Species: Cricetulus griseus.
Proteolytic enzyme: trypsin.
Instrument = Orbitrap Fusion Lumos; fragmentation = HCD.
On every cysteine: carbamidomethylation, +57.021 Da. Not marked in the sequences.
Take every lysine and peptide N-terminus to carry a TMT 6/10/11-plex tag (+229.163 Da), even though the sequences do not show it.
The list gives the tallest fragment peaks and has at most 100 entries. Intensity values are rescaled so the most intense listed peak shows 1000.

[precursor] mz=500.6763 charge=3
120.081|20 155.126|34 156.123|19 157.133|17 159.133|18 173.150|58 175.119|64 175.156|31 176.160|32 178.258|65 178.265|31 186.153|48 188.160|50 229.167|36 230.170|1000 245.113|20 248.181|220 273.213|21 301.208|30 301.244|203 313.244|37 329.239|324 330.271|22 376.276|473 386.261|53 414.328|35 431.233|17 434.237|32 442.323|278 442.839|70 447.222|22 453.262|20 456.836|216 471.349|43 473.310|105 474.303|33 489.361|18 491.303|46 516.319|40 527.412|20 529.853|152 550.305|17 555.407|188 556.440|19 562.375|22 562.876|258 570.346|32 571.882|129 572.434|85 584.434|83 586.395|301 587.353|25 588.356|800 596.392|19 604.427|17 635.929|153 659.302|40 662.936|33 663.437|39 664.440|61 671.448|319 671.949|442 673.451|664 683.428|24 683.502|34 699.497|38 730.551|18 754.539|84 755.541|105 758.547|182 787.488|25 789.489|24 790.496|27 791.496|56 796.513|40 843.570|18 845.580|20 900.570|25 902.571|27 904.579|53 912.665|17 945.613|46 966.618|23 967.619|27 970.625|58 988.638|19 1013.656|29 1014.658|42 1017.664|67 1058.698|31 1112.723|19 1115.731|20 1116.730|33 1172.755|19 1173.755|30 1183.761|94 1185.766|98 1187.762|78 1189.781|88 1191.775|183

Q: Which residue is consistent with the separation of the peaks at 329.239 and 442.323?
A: gap=113.084; residue=leucine or isoleucine (L/I); residue mass=113.084

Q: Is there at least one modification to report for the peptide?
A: No modification to report.

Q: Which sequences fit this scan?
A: VILKPDK, 99%

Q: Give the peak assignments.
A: [(230.170, "cleaved tag"), (301.244, "a1"), (329.239, "b1"), (376.276, "y1"), (414.328, "a2"), (442.323, "b2"), (456.836, "b4^2"), (473.310, "y4^2"), (491.303, "y2"), (527.412, "a3"), (529.853, "y5^2"), (555.407, "b3"), (562.876, "b6^2"), (570.346, "y3-H2O"), (584.434, "int ILK"), (586.395, "y6^2"), (588.356, "y3"), (683.428, "int LKPD"), (912.665, "b4"), (945.613, "y4"), (1058.698, "y5")]

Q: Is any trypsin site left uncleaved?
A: No, none.

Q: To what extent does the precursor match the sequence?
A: Calc. m/z 500.6758, error +1.0 ppm.

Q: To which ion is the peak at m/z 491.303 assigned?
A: m/z 491.303 represents y2, namely the last 2 residues (DK), charge 1+.

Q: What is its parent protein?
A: Pre-mRNA-processing-splicing factor 8 (Prpf8, A0A9J7GDA7), residues 1952 to 1958 (not unique: other genes encoding it, 1).